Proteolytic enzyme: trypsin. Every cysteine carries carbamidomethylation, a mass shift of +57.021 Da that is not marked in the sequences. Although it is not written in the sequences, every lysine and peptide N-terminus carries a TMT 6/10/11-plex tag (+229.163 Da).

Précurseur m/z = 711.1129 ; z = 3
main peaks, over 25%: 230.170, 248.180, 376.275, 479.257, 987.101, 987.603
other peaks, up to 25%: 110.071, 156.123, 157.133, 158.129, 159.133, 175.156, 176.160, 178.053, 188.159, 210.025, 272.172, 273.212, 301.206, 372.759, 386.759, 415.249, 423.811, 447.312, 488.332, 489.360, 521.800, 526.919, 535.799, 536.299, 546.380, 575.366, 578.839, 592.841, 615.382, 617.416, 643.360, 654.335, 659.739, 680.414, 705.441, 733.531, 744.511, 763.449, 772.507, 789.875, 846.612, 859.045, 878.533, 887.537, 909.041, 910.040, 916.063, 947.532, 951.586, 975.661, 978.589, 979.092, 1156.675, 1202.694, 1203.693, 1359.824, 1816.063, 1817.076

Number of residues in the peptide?
Residue count: 11.

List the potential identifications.
ANKPSAEELKK (prob. 0.99)

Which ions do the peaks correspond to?
230.17: tag ion, 273.21: a1+, 301.21: b1+, 376.28: y1+, 386.76: b3++, 415.25: b2+, 423.81: y3++, 488.33: y4++, 578.84: b7++, 643.36: b8++, 680.41: y8++, 705.44: precursor-NH3+++, 733.53: y2+, 744.51: a3+, 772.51: b3+, 846.61: y3+, 859.05: y9++, 878.53: b10++, 916.06: y10++, 975.66: y4+, 1156.68: b7+, 1359.82: y8+

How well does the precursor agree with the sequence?
The calculated m/z equals 711.1134; accordingly, the error equals -0.7 ppm.

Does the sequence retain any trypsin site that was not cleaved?
The number of missed sites is 1: after K10.